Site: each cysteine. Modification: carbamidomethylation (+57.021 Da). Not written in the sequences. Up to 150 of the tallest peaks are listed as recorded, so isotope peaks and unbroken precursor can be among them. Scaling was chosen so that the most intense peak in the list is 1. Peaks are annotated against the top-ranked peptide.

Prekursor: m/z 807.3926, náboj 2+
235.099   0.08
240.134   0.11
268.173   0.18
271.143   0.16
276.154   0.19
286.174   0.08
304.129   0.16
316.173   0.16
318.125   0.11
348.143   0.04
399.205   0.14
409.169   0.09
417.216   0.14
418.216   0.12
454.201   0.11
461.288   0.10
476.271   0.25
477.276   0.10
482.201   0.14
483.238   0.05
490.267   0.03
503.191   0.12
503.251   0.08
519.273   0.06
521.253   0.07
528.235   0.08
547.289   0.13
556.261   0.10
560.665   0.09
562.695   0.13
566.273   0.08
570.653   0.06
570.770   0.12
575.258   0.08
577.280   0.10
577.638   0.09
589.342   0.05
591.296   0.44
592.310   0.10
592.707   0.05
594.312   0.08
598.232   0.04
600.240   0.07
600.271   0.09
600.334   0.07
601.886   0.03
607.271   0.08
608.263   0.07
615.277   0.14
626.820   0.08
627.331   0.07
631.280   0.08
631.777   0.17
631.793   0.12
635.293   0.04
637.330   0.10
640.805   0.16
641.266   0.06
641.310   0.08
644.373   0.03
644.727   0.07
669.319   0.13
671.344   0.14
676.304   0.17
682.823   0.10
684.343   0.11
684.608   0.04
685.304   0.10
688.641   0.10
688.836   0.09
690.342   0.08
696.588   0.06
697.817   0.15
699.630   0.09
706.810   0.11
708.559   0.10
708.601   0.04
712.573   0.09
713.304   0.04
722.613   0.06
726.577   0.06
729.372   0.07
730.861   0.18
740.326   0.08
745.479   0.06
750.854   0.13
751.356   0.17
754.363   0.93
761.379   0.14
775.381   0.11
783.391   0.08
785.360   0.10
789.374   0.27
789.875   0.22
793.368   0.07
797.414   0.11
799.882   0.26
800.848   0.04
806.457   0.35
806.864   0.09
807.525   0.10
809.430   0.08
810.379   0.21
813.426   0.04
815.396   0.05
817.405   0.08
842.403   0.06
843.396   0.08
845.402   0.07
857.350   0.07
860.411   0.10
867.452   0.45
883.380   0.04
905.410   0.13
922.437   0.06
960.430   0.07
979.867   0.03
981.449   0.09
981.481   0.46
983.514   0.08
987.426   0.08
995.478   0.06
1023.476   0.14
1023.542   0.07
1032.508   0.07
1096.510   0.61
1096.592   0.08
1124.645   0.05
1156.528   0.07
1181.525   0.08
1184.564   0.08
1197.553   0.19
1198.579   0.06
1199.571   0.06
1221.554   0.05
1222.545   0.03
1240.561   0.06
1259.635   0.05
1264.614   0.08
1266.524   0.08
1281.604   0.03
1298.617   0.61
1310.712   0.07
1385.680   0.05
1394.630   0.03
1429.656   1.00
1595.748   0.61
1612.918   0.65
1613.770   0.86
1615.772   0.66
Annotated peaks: y12 = 1429.656 | y6 = 754.363 | precursor = 1613.770 | y9 = 1096.510 | y11 = 1298.617 | y8 = 981.481 | y7 = 867.452 | y5 = 591.296 | y4 = 476.271 | y2 = 276.154 | y10 = 1197.553 | y13^2+ isotope = 751.356 | internal AMT = 304.129 | b3 = 316.173 | y11-H2O^2+ = 640.805 | b4 = 417.216 | b6-H2O = 615.277 | b4-H2O = 399.205 | b9 = 1023.476 | y13^2+ = 750.854 | y12-NH3^2+ = 706.810 | b8 = 860.411 | y4 isotope = 477.276 | b8-NH3 = 843.396 | y11-H2O^2+ isotope = 641.310 | b8-H2O = 842.403 | a9 = 995.478 | b11-H2O = 1221.554 | y11-NH3 = 1281.604
Leading candidate: LAMTTDNIYDTVEK [0.99]
PTMs: none | Elemental formula: C69H112N16O26S | Monoisotopic mass: 1612.7654 Da | Error: +3.2 ppm | Backbone bonds with an ion: 11 of 13 | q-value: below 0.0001 | Measured neutral mass: 1612.771 Da

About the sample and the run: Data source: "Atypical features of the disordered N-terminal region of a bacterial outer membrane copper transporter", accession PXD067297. This sample is of Caulobacter vibrioides NA1000 origin. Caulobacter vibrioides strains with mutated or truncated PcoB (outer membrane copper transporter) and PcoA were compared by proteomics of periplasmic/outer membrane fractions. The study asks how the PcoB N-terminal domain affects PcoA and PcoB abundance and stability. The sample: strain: NA1000; medium: PYE. Digest: trypsin. For these measurements the instrument was timsTOF Pro.